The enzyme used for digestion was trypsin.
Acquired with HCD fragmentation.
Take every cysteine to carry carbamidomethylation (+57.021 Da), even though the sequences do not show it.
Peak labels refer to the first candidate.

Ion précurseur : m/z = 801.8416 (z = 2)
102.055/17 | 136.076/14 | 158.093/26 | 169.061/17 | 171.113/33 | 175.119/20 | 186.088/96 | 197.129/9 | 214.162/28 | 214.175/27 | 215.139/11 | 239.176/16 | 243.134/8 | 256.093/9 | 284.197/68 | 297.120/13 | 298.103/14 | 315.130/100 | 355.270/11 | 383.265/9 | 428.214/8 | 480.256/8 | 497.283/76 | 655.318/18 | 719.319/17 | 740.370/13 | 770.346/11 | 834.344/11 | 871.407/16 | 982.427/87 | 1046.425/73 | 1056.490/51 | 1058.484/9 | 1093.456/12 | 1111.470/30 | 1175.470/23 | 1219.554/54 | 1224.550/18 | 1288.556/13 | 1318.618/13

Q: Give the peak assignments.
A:
| m/z | ion |
|---|---|
| 175.119 | y1 |
| 719.319 | y5 |
| 834.344 | y6 |
| 1046.425 | y8 |
| 1175.470 | y9 |
| 1288.556 | y10 |
| 186.088 | b2 |
| 315.130 | b3 |
| 428.214 | b4 |
| 655.318 | y5-CH4SO |
| 770.346 | y6-CH4SO |
| 982.427 | y8-CH4SO |
| 1111.470 | y9-CH4SO |
| 1224.550 | y10-CH4SO |
| 169.061 | b2-NH3 |
| 297.120 | b3-H2O |
| 298.103 | b3-NH3 |
| 158.093 | a2 |
| 215.139 | internal-EI-CO |
| 243.134 | internal-EI |
| 102.055 | immonium E |
| 136.076 | immonium Y |

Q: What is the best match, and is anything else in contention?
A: NAEIEPDDYFM[Oxidation]SR
Probability: 99%
Probable second peptide in the scan: VALVYGQMNEPPGAR, charge 2, m/z 801.41; its peaks: b2 171.113, b3 284.197, b4 383.265, y5 497.283, y7 740.370, y8 871.407, y10 1056.490, y11 1219.554, y12 1318.618